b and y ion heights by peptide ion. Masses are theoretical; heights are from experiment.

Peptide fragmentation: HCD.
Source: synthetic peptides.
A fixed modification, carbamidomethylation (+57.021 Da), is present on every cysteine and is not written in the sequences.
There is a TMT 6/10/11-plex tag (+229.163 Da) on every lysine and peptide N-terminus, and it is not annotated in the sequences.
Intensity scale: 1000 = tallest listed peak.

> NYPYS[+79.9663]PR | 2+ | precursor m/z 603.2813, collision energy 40
<peaks>
m/z 272.172, ab 1000, assignment y2
m/z 507.276, ab 750, assignment b2
m/z 175.119, ab 510, assignment y1
m/z 344.213, ab 470, assignment b1
m/z 767.393, ab 120, assignment b4
m/z 604.329, ab 70, assignment b3
</peaks>

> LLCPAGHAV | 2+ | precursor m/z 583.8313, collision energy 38
<peaks>
m/z 841.480, ab 1000, assignment b6
m/z 616.369, ab 670, assignment b3
m/z 489.773, ab 430, assignment b7(2+)
m/z 784.459, ab 360, assignment b5
m/z 456.338, ab 300, assignment b2
m/z 343.254, ab 220, assignment b1
m/z 326.182, ab 190, assignment y3
m/z 525.292, ab 100, assignment b8(2+)
m/z 383.204, ab 70, assignment y4
m/z 551.294, ab 70, assignment y6
m/z 189.123, ab 40, assignment y2
m/z 713.422, ab 30, assignment b4
m/z 118.086, ab 20, assignment y1
m/z 711.324, ab 10, assignment y7
m/z 824.408, ab 10, assignment y8
</peaks>

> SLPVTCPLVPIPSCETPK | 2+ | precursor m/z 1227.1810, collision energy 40
<peaks>
m/z 473.328, ab 1000, assignment y2
m/z 430.286, ab 710, assignment b2
m/z 317.202, ab 660, assignment b1
m/z 1047.534, ab 550, assignment y7
m/z 626.407, ab 300, assignment b4
m/z 376.276, ab 280, assignment y1
m/z 887.486, ab 270, assignment b6
m/z 1257.671, ab 250, assignment y9
m/z 727.455, ab 220, assignment b5
m/z 1097.623, ab 210, assignment b8
m/z 574.376, ab 160, assignment y3
m/z 1196.691, ab 140, assignment b9
m/z 527.339, ab 90, assignment b3
m/z 863.449, ab 60, assignment y5
m/z 703.419, ab 40, assignment y4
m/z 1566.876, ab 40, assignment y12
m/z 950.481, ab 30, assignment y6
m/z 984.539, ab 30, assignment b7
</peaks>

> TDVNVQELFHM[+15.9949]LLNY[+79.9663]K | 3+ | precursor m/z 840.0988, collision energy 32
<peaks>
m/z 376.276, ab 1000, assignment y1
m/z 706.872, ab 820, assignment b10(2+)
m/z 733.348, ab 810, assignment y3
m/z 846.432, ab 780, assignment y4
m/z 622.309, ab 680, assignment y7(2+)
m/z 959.516, ab 590, assignment y5
m/z 1015.526, ab 590, assignment b7
m/z 1275.678, ab 590, assignment b9
m/z 1128.610, ab 560, assignment b8
m/z 836.932, ab 530, assignment b12(2+)
m/z 780.390, ab 510, assignment b11(2+)
m/z 619.305, ab 370, assignment y2
m/z 446.245, ab 340, assignment b2
m/z 659.356, ab 330, assignment b4
m/z 758.425, ab 310, assignment b5
m/z 893.474, ab 300, assignment b13(2+)
m/z 886.483, ab 190, assignment b6
m/z 1106.552, ab 180, assignment y6
m/z 695.843, ab 160, assignment y8(2+)
</peaks>

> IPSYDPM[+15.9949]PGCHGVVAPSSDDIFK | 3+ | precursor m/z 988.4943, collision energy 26
<peaks>
m/z 805.429, ab 1000, assignment b5
m/z 343.254, ab 786, assignment b1
m/z 913.942, ab 571, assignment b15(2+)
m/z 1080.027, ab 571, assignment y18(2+)
m/z 1137.599, ab 536, assignment y8
m/z 878.423, ab 500, assignment b14(2+)
m/z 828.889, ab 428, assignment b13(2+)
m/z 957.983, ab 357, assignment y16(2+)
m/z 1208.636, ab 250, assignment y9
m/z 779.355, ab 214, assignment b12(2+)
m/z 1307.704, ab 179, assignment y10
m/z 636.428, ab 143, assignment y3
m/z 750.844, ab 143, assignment b11(2+)
m/z 1049.517, ab 143, assignment b7
m/z 1311.114, ab 143, assignment y22(2+)
m/z 376.276, ab 107, assignment y1
m/z 800.930, ab 107, assignment y13(2+)
m/z 523.344, ab 71, assignment y2
m/z 1463.794, ab 71, assignment y12
m/z 953.514, ab 36, assignment y6
</peaks>

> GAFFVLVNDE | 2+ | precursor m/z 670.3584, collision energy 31
<peaks>
m/z 751.434, ab 1000, assignment b5
m/z 864.518, ab 810, assignment b6
m/z 652.366, ab 460, assignment b4
m/z 963.586, ab 250, assignment b7
m/z 263.087, ab 190, assignment y2
m/z 377.130, ab 190, assignment y3
m/z 505.297, ab 110, assignment b3
m/z 148.060, ab 60, assignment y1
m/z 476.199, ab 50, assignment y4
m/z 1077.629, ab 50, assignment b8
m/z 358.229, ab 30, assignment b2
m/z 589.283, ab 20, assignment y5
</peaks>